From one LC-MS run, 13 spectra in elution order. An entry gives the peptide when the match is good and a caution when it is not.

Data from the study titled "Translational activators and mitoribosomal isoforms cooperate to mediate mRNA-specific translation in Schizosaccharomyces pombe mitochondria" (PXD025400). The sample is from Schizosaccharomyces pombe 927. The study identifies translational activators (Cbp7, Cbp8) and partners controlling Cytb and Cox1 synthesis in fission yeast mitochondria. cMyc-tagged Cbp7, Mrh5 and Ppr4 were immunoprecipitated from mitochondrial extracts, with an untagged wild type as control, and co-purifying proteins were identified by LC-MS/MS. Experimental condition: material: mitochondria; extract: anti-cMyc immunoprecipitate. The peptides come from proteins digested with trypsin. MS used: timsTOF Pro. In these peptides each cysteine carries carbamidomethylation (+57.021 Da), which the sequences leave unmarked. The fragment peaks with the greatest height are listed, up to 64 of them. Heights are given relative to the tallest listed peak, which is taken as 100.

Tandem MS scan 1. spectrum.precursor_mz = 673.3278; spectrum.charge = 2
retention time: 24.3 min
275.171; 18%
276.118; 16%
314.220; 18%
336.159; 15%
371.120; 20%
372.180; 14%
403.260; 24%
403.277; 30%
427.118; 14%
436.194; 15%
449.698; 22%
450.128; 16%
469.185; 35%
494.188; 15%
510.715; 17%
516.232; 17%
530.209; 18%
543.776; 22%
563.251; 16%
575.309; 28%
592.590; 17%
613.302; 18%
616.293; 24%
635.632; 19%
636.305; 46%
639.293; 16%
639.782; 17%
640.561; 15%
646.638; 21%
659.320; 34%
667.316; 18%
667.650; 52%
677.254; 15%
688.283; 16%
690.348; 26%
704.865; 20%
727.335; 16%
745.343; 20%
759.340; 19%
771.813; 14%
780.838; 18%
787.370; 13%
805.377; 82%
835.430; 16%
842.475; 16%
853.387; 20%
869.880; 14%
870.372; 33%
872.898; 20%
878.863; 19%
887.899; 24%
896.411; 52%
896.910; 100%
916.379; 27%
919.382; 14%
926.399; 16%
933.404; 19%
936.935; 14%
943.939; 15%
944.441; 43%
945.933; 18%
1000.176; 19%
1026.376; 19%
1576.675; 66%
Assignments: -
ID: unassigned

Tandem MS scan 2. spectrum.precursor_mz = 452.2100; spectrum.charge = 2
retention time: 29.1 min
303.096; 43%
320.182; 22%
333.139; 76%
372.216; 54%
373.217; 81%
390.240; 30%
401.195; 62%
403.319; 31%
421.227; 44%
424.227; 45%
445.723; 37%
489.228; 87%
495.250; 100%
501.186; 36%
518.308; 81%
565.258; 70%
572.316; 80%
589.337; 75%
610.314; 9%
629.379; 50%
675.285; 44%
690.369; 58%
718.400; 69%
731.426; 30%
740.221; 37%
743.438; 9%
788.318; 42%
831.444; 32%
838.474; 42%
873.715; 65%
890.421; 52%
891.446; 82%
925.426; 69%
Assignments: -
ID: unassigned

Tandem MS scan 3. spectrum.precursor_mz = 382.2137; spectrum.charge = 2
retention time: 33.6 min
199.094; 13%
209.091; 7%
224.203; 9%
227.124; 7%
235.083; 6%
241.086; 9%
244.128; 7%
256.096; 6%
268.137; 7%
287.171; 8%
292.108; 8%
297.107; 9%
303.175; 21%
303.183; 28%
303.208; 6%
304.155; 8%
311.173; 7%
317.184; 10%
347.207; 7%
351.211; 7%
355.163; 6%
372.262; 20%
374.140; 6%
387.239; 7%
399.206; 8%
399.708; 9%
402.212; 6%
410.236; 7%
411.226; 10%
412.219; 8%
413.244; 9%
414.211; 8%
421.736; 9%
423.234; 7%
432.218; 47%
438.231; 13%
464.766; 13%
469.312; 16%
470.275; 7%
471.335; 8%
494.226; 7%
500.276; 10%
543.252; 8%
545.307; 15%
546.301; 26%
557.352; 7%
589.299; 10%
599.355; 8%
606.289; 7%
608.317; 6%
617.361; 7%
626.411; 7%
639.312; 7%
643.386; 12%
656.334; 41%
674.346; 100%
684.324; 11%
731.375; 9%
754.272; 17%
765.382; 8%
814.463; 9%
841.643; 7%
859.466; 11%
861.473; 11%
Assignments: -
ID: unidentified

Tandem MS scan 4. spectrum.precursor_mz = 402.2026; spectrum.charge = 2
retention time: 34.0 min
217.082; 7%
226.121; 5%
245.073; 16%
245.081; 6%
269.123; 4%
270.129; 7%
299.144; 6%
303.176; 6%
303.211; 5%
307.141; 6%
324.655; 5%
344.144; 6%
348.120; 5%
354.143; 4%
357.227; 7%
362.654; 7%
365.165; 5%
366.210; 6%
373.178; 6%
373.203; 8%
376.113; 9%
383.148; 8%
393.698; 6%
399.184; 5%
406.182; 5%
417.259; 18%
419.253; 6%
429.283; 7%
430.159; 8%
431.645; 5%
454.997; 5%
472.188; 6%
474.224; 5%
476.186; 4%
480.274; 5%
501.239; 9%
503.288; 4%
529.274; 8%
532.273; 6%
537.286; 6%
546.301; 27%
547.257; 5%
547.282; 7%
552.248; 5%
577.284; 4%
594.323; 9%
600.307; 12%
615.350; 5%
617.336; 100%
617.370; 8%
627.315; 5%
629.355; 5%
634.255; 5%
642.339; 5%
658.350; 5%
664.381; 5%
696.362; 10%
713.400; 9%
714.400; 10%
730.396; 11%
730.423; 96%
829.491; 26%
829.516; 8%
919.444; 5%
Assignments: -
ID: no reliable match

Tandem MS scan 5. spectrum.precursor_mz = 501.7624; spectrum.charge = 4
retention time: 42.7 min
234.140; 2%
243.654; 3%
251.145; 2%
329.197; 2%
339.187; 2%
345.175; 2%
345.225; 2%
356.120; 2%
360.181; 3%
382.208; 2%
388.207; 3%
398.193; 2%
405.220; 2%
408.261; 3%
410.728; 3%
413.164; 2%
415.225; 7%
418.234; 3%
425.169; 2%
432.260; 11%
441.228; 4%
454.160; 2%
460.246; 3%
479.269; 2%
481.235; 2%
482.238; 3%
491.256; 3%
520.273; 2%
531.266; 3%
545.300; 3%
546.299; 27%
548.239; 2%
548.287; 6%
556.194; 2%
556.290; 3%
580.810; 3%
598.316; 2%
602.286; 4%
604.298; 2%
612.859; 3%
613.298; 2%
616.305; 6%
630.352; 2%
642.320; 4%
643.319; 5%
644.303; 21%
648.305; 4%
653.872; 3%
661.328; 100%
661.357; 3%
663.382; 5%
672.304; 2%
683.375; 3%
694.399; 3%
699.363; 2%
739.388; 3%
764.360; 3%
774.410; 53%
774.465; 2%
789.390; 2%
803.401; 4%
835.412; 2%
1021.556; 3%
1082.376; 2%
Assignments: -
ID: unknown

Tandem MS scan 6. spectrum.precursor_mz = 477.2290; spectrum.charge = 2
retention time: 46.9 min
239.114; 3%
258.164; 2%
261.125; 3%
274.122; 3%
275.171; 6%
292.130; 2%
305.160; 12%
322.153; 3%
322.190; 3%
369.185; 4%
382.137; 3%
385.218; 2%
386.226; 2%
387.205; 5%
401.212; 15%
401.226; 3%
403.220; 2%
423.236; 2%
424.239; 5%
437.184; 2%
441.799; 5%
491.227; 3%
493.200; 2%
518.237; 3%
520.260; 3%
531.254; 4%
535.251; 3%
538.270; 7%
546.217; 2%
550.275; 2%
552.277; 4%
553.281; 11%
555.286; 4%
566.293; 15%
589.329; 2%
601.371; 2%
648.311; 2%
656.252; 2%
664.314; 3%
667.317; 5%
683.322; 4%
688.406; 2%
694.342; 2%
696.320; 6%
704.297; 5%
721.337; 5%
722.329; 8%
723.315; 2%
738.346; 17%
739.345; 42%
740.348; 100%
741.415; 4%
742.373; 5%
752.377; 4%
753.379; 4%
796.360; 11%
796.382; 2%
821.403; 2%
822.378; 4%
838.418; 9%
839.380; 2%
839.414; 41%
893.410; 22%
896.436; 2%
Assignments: [(683.322, "y7"), (839.414, "y8"), (896.436, "y9"), (491.227, "b5"), (722.329, "b8"), (821.403, "y8-H2O"), (822.378, "y8-NH3")]
ID: GGRYGSSGGR
Confidence: uncertain
Could also be: NGPFDTFR [outside chance]
The evidence is split between these peptides.

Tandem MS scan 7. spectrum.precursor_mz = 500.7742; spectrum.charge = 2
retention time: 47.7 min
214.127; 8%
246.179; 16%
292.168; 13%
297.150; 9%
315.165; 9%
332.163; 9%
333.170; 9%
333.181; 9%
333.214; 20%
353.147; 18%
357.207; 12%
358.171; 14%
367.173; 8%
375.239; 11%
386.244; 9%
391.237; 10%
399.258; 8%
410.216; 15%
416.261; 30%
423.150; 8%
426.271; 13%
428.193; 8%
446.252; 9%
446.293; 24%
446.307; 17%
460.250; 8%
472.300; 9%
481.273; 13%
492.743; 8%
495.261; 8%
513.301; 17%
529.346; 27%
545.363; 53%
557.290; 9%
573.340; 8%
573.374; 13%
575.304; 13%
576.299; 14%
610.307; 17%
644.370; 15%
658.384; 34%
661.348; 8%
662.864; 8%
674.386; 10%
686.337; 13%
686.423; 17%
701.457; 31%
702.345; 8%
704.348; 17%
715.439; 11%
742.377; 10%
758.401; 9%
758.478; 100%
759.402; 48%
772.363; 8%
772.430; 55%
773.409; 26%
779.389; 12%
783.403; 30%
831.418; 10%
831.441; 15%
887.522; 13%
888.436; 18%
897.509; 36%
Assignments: [(416.261, "y3"), (529.346, "y4"), (658.384, "y5"), (772.430, "y6"), (315.165, "a3")]
ID: EVNELLQR
Confidence: favoured
Probable second peptide in the scan: NEGGVVISVK [z=2] - y2 246.179, y3 333.214, y5 545.363, y7 701.457, y8 758.478, y9 887.522

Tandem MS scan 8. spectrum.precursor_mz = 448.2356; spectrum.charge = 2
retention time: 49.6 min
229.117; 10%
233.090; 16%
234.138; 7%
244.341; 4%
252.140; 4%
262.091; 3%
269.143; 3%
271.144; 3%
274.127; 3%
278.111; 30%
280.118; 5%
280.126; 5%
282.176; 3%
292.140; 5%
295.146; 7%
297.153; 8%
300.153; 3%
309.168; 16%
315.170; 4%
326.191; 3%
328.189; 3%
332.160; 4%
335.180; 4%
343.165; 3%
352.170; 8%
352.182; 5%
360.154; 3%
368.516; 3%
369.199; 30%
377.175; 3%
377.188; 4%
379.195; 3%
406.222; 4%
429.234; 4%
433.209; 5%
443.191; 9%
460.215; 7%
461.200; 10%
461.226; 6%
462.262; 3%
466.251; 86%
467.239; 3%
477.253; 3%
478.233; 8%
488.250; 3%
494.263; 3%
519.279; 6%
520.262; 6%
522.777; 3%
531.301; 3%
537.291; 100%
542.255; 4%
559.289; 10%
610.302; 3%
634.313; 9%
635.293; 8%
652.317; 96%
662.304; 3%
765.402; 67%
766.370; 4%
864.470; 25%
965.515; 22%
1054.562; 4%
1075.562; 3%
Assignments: -
ID: no reliable match

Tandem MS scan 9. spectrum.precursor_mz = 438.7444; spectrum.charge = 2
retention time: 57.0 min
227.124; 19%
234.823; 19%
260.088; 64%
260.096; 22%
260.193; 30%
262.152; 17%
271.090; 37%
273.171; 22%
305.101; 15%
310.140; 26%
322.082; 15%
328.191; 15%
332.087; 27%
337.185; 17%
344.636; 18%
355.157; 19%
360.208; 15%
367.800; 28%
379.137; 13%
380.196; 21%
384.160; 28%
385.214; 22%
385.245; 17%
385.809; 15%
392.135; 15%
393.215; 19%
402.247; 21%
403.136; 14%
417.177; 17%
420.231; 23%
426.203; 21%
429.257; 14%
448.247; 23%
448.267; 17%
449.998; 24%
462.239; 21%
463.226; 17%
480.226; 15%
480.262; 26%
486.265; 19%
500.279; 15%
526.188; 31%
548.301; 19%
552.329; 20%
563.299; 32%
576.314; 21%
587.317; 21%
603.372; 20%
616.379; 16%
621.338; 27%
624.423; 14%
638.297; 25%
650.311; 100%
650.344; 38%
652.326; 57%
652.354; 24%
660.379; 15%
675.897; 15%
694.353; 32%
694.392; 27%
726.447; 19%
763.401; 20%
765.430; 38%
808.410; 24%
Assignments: [(260.193, "y2"), (448.267, "y4"), (650.311, "y6"), (763.401, "y7"), (486.265, "b5")]
ID: LLSDGMLK
Confidence: favoured

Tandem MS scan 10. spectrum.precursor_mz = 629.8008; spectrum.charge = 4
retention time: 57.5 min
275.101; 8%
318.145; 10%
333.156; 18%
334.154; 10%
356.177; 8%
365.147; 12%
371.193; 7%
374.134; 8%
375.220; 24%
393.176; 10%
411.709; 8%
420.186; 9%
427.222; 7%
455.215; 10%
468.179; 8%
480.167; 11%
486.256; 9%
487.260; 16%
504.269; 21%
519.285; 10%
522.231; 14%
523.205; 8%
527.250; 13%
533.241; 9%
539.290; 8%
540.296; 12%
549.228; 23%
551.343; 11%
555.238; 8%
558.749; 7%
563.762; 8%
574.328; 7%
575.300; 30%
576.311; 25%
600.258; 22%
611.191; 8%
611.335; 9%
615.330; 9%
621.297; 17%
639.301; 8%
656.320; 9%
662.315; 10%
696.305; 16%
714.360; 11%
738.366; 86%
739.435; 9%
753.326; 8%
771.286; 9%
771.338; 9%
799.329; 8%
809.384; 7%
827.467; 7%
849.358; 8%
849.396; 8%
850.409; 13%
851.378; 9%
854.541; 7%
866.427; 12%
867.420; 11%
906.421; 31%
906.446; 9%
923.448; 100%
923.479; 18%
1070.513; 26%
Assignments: -
ID: unknown
Some peaks fit a peptide that may have been co-isolated: STFGQYAELDK [z=2] - b4 393.176, y4 504.269, y5 575.300, y6 738.366, y7 866.427, y8 923.448, y9 1070.513

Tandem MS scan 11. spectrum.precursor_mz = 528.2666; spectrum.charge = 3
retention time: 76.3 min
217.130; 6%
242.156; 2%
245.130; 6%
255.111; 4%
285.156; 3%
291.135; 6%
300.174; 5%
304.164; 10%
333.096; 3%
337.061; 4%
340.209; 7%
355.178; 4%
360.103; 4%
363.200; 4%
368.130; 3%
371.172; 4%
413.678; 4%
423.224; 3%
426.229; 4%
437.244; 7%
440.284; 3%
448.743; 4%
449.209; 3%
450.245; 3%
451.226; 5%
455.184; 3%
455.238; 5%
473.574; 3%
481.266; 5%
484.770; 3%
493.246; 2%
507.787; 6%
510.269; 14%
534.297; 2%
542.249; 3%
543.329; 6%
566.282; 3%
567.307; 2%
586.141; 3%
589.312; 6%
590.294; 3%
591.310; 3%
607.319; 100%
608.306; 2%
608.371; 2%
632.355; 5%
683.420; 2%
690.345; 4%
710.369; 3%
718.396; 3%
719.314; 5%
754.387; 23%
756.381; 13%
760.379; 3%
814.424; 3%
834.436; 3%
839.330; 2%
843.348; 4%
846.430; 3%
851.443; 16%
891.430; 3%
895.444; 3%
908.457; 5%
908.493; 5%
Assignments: -
ID: no peptide assigned

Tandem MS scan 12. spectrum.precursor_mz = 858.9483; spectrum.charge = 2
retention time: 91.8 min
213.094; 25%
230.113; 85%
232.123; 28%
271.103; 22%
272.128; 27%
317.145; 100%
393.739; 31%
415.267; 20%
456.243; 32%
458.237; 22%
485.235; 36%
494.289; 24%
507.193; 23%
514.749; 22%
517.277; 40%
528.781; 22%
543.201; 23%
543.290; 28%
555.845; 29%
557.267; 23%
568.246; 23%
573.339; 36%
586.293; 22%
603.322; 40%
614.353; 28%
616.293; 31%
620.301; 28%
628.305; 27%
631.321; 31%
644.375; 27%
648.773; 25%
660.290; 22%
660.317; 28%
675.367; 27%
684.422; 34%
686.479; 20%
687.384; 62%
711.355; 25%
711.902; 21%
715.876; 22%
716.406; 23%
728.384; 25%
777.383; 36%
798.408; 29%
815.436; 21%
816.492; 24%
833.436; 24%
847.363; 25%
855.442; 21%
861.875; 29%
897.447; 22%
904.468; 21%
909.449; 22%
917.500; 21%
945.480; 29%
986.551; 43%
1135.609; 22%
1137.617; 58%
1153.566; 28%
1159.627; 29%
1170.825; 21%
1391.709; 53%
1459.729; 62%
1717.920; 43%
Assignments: -
ID: none found

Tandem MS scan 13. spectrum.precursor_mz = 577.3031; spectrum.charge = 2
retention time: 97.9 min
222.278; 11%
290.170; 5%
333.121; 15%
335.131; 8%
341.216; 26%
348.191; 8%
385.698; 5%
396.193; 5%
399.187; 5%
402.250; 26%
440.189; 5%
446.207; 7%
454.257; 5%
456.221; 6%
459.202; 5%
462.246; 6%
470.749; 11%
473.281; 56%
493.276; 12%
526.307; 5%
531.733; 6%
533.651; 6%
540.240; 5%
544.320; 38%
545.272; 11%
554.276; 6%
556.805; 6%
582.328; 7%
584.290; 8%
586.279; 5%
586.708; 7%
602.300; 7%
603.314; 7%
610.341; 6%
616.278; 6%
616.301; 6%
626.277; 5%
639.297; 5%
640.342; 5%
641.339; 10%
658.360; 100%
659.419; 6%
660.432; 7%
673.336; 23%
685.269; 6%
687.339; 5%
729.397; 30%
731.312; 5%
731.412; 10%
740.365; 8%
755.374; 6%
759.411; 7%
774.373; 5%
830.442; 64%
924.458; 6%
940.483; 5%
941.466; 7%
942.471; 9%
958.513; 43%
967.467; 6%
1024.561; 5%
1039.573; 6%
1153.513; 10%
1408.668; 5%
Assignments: -
ID: none found